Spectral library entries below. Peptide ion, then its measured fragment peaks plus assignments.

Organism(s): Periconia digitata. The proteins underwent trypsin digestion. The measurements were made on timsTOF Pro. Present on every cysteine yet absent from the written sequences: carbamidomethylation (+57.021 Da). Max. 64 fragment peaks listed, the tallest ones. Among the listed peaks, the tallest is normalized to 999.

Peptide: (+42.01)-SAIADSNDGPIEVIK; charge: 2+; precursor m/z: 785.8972
'260.20': 25 (y2);
'286.17': 123 (a3);
'314.17': 264 (b3);
'359.26': 80 (y3);
'371.19': 59;
'385.20': 244 (b4);
'482.22': 36 (b5-H2O);
'485.16': 32;
'488.30': 224 (y4);
'496.27': 29;
'500.23': 92 (b5);
'503.17': 65;
'536.28': 53 (y10++);
'552.34': 27;
'560.19': 43;
'569.25': 35 (b6-H2O);
'587.26': 143 (b6);
'609.36': 28;
'656.26': 27;
'673.28': 32;
'677.35': 25 (y13-NH3++);
'683.30': 26 (b7-H2O);
'685.86': 139 (y13++);
'687.29': 30;
'698.44': 307 (y6);
'719.52': 27;
'744.32': 30;
'753.31': 29;
'755.46': 530 (y7);
'767.89': 38;
'770.33': 50;
'816.34': 119 (b8);
'828.33': 39;
'856.32': 38 (b9-NH3);
'870.49': 395 (y8);
'873.35': 105 (b9);
'882.35': 29;
'899.38': 39;
'908.44': 34;
'967.50': 50 (y9-NH3);
'970.42': 24 (b10);
'984.53': 505 (y9);
'1053.54': 32 (y10-H2O);
'1054.54': 73 (y10-NH3);
'1057.49': 25;
'1066.47': 43 (b11-NH3);
'1071.56': 555 (y10);
'1083.49': 33 (b11);
'1111.52': 38;
'1168.56': 113;
'1169.56': 129 (y11-NH3);
'1185.62': 45;
'1186.59': 899 (y11);
'1195.51': 25 (b12-NH3);
'1239.61': 313 (y12-H2O);
'1242.61': 28;
'1257.63': 999 (y12);
'1311.61': 62 (b13);
'1370.70': 33 (y13);
'1371.71': 89;
'1441.75': 84 (y14);
'1535.74': 25;
'1552.77': 168;
'1570.79': 59 (precursor)
Estimated confidence: 0.99

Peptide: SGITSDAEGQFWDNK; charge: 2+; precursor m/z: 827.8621
'359.19': 31 (b4);
'376.18': 49 (y3);
'417.20': 22;
'527.26': 11;
'561.24': 40 (b6);
'562.26': 82 (y4);
'614.27': 22 (b7-H2O);
'632.29': 24 (b7);
'685.30': 15;
'709.32': 73 (y5);
'714.33': 12;
'743.33': 22 (b8-H2O);
'761.32': 63 (b8);
'766.35': 12;
'771.37': 11;
'796.34': 33;
'819.86': 39;
'834.37': 16;
'894.40': 108 (y7);
'896.41': 23;
'946.41': 25 (b10);
'1023.44': 104 (y8);
'1094.48': 69 (y9);
'1210.52': 34;
'1268.52': 20;
'1296.54': 47 (y11);
'1373.60': 47;
'1376.57': 12 (b13-H2O);
'1397.58': 173 (y12);
'1510.68': 53 (y13);
'1615.71': 22;
'1618.70': 51;
'1634.73': 131;
'1652.75': 204;
'1654.72': 999 (precursor);
'1656.74': 43
Estimated confidence: 0.99

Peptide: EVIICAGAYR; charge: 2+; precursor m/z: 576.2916
'201.12': 24 (a2);
'229.11': 59 (b2);
'243.08': 10;
'262.11': 13;
'324.19': 30 (b3-H2O);
'342.20': 49 (b3);
'361.18': 35;
'409.23': 32;
'420.14': 14;
'437.27': 39 (b4-H2O);
'445.25': 24;
'455.28': 16 (b4);
'462.73': 27;
'466.23': 148 (y4);
'474.26': 22;
'502.23': 12;
'506.29': 10;
'537.27': 218 (y5);
'548.25': 14;
'558.24': 17;
'597.31': 16 (b5-H2O);
'615.32': 16;
'660.34': 71;
'675.33': 10;
'676.34': 21;
'677.23': 12;
'680.28': 19 (y6-NH3);
'686.35': 13 (b6);
'693.37': 18;
'697.30': 999 (y6);
'731.38': 86;
'773.38': 11;
'790.40': 39;
'810.30': 41;
'810.39': 737 (y7);
'889.47': 15;
'891.41': 243;
'923.47': 517 (y8);
'1001.45': 38;
'1002.43': 15;
'1023.53': 25;
'1109.48': 18;
'1133.48': 19;
'1151.55': 65
Estimated confidence: 0.99

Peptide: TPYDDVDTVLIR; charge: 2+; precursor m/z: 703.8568
'477.19': 20 (b4);
'592.22': 18 (b5);
'601.40': 37 (y5);
'691.29': 19 (b6);
'716.42': 68 (y6);
'806.31': 14 (b7);
'815.49': 41 (y7);
'930.52': 58 (y8);
'1045.55': 90 (y9);
'1050.45': 11;
'1121.49': 20;
'1208.61': 101 (y10);
'1305.68': 210;
'1388.68': 44;
'1406.70': 999 (precursor)
Estimated confidence: 0.99

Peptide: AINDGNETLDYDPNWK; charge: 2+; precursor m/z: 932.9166
'544.28': 116 (y4);
'585.26': 14 (b6);
'659.31': 73 (y5);
'697.28': 28 (b7-NH3);
'714.30': 60 (b7);
'797.34': 13 (b8-H2O);
'798.32': 26 (b8-NH3);
'815.36': 25 (b8);
'822.37': 38 (y6);
'881.95': 12;
'911.41': 13 (b9-NH3);
'928.44': 48 (b9);
'935.36': 14;
'937.40': 105 (y7);
'1026.43': 11 (b10-NH3);
'1043.46': 11 (b10);
'1050.49': 58 (y8);
'1151.54': 76 (y9);
'1206.53': 18 (b11);
'1280.57': 31 (y10);
'1321.55': 41 (b12);
'1394.62': 11 (y11);
'1663.67': 19 (y14-NH3);
'1680.70': 145 (y14);
'1829.80': 33;
'1846.81': 153;
'1848.80': 17;
'1864.82': 999 (precursor)
Estimated confidence: 0.99